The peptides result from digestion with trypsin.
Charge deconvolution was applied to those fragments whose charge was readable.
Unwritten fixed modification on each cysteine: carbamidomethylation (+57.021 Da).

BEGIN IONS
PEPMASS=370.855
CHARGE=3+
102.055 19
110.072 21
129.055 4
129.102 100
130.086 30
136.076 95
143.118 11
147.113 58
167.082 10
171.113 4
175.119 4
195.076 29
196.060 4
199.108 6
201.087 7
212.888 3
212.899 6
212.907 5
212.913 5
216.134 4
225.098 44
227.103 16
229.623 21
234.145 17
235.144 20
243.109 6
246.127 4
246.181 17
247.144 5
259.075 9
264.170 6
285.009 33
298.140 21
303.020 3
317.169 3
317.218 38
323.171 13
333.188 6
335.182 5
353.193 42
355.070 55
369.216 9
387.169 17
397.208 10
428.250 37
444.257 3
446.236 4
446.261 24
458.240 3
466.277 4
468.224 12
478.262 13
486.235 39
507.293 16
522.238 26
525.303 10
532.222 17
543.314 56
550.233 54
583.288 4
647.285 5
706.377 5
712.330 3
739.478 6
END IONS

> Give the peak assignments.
{"147.11": "y1 +K", "246.18": "y2 +V", "317.22": "y3 +A", "446.26": "y4 +E", "543.31": "y5 +P", "706.38": "y6 +Y", "129.10": "y1-18", "130.09": "y1-17", "428.25": "y4-18", "525.30": "y5-18", "259.08": "b2-18", "387.17": "b3-18", "550.23": "b4-18", "647.29": "b5-18", "102.06": "a1", "298.14": "PEA internal", "397.21": "PEAV internal", "136.08": "imm. Y"}

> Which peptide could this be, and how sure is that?
* EM(+15.99)KYPEAVK (almost certain, 99%)

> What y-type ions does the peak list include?
y1, y2, y3, y4, y5 and y6.